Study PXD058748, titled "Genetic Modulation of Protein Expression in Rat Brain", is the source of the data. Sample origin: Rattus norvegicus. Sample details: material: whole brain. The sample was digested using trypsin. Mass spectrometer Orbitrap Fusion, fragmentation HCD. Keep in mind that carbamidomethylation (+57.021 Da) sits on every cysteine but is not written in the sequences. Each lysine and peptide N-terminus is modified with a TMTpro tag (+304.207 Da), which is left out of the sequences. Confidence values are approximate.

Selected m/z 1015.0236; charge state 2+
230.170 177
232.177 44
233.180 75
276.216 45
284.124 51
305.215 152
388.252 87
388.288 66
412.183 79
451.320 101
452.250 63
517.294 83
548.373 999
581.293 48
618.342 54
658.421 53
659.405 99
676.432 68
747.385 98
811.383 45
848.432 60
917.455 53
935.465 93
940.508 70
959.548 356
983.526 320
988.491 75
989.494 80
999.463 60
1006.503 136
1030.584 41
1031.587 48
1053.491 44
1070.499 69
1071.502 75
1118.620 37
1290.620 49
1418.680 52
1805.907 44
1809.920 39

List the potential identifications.
#1 M[Oxidation]ETETSAPGEQPK (confidence 0.99)

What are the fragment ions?
451.320 is y1; 548.373 is y2; 676.432 is y3; 959.548 is y6; 1030.584 is y7; 452.250 is b1; 581.293 is b2; 811.383 is b4; 999.463 is b6; 1070.499 is b7; 658.421 is y3-H2O; 659.405 is y3-NH3; 517.294 is b2-CH4SO; 618.342 is b3-CH4SO; 747.385 is b4-CH4SO; 848.432 is b5-CH4SO; 935.465 is b6-CH4SO; 1006.503 is prec-NH3^2; 284.124 is internal PGE; 412.183 is internal PGEQ; 305.215 is cleaved tag; 1031.587 is y7 isotope; 1071.502 is b7 isotope

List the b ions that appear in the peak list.
b1, b2, b4, b6 and b7.

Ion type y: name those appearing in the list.
y1, y2, y3, y6 and y7.

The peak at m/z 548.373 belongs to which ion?
The peak at m/z 548.373 is y2: the last 2 residues (PK), charge 1+.

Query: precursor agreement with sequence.
Against the calculated m/z of 1015.0238, the error is -0.2 ppm.